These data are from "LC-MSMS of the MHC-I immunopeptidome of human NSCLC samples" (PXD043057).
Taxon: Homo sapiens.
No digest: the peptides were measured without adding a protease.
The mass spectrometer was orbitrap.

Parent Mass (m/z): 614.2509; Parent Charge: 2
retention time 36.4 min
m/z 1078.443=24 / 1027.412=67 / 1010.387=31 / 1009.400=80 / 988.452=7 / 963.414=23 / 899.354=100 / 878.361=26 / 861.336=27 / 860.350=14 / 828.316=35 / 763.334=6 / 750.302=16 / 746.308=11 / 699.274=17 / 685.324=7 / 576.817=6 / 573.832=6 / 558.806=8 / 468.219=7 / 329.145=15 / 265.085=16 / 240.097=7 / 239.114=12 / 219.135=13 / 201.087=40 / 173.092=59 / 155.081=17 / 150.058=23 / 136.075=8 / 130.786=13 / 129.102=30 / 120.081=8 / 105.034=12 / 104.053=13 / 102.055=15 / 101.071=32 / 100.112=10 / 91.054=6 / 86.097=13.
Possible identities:
- AEQAERYDDM (99%)
Modifications: none
Molecular formula: C49H74N14O21S
Calculated monoisotopic mass: 1226.4874 Da
Mass error: -0.1 ppm
Explained intensity: 69%
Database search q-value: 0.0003
Matched peaks:
* 101.071 = imm. Q
* 102.055 = imm. E
* 104.053 = imm. M
* 136.075 = imm. Y
* 150.058 = y1
* 173.092 = a2
* 201.087 = b2
* 265.085 = y2
* 329.145 = b3
* 685.324 = b6
* 699.274 = y5
* 828.316 = y6
* 899.354 = y7
* 963.414 = b8
* 1009.400 = y8-H2O
* 1010.387 = y8-NH3
* 1027.412 = y8
* 1078.443 = b9